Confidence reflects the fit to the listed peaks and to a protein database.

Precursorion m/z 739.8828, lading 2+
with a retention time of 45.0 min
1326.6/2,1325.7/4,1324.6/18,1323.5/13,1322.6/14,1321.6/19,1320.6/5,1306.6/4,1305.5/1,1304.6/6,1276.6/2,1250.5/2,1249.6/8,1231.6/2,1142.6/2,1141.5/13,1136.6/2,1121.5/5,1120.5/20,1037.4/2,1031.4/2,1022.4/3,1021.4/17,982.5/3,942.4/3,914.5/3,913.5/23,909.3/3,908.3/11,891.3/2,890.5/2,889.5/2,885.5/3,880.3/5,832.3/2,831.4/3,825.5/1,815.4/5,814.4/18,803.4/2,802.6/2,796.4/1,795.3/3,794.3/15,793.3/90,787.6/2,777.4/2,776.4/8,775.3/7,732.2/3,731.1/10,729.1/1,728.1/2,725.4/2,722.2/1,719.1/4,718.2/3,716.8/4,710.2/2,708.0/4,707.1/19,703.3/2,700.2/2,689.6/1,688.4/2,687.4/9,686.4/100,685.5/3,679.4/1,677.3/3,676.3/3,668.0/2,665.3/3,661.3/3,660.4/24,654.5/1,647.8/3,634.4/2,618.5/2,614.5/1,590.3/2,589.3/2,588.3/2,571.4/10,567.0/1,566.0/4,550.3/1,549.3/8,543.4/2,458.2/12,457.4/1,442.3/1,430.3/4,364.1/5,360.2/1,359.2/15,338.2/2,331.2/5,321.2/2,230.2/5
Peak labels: {"338.2": "y2 +YR", "665.3": "y4 +VC[+125.0477]", "793.3": "y5 +Q", "908.3": "y6 +D", "1021.4": "y7 +L", "1120.5": "y8 +V", "359.2": "b1 +[+229.1629]-E", "458.2": "b2 +V", "571.4": "b3 +L", "686.4": "b4 +D", "814.4": "b5 +Q", "913.5": "b6 +V", "1141.5": "b7 +C[+125.0477]", "1304.6": "b8 +Y", "549.3": "y3-NH3", "775.3": "y5-H2O", "776.4": "y5-NH3", "331.2": "a1", "430.3": "a2", "885.5": "a6", "731.1": "precursor-H2O²⁺", "360.2": "b1 iso1", "550.3": "y3-NH3 iso1", "687.4": "b4 iso1", "777.4": "y5-NH3 iso1", "794.3": "y5 iso1", "815.4": "b5 iso1", "909.3": "y6 iso1", "914.5": "b6 iso1", "1022.4": "y7 iso1", "1121.5": "y8 iso1", "1142.6": "b7 iso1", "1305.5": "b8 iso1"}
Candidate peptides: {"[+229.1629]-EVLDQVC[+125.0477]YR": "very strong"}
Mods: a TMT 6/10/11-plex tag on the N-terminus and N-ethylmaleimide on C7 | Formula: C62[13C]4H104N15[15N]O20S | Precursor mass error: +4.9 ppm | Matched intensity: 63% | Bonds covered: 8 of 8 | Protein: Splicing factor 3A subunit 1 (Sf3a1, Q8K4Z5) | Residues: 238-246 | Organism: Mus musculus

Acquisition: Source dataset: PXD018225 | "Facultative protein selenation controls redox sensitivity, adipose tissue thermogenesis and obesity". Species sampled: Mus musculus. Digestion: trypsin. The peptide ions were fragmented by CID; the mass spectrometer was LTQ Orbitrap Velos. Fragment tolerance: 0.5 m/z.